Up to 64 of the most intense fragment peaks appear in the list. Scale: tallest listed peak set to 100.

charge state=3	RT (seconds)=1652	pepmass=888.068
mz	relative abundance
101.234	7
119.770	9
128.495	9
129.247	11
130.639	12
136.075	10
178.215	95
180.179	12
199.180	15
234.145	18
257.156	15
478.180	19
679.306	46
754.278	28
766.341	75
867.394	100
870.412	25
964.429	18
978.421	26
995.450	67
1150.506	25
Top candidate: NDTGNDHPISVSTSEIQTSGC(cam)EVSK - 90%
Calculated mass: 2661.1824 Da | Intensity explained: 63% | Cleavages seen: 8 of 24 | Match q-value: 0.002 | Stretches of unproven order: N1-H7, P8-I9, S10-V11, S12-I16, G20-V23, S24-K25
Interpreted peaks:
| m/z | ion |
|---|---|
| 234.145 | y2 |
| 679.306 | y6 |
| 754.278 | b7 |
| 766.341 | y7 |
| 867.394 | y8 |
| 964.429 | b9 |
| 978.421 | y9-NH3 |
| 995.450 | y9 |
| 1150.506 | b11 |

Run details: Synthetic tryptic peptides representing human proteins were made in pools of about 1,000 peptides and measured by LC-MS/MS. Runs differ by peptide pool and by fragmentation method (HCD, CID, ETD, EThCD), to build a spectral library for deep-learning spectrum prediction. The sample: run type: standard; material: synthetic tryptic peptide pool. Spectra from Orbitrap Fusion ETD, fragmentation method HCD. Material: synthetic peptides.